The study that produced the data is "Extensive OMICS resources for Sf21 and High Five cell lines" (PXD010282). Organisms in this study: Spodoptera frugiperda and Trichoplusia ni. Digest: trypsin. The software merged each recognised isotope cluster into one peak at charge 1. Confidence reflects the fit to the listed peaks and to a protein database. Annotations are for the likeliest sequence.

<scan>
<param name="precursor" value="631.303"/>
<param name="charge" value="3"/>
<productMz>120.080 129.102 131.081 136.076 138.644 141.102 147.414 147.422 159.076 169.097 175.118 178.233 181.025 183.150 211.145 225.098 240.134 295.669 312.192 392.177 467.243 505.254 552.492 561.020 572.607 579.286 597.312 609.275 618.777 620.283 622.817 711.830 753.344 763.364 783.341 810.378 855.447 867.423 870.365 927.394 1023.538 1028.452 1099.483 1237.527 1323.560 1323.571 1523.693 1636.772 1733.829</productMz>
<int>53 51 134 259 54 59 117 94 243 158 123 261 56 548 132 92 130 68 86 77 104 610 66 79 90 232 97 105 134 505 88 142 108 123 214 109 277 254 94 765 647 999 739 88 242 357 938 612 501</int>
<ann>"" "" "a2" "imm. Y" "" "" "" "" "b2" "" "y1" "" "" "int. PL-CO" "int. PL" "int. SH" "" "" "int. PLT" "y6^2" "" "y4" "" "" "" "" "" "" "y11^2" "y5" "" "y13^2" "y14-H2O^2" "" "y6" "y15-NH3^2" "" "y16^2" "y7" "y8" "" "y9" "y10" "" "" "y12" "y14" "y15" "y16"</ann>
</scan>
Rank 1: ASPLTVSHATGSYN[Deamidated]GSWR (0.99)
Theoretical neutral mass: 1890.8860 Da; Share of listed intensity explained: 72%; Bonds covered: 14 of 17; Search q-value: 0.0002; Protein match: non-specific serine/threonine protein kinase (LOC113507599, A0A7E5WZD4); Residues: 1724-1741; Protein's organism: Trichoplusia ni; Order taken from the database: A1-S2, G15-W17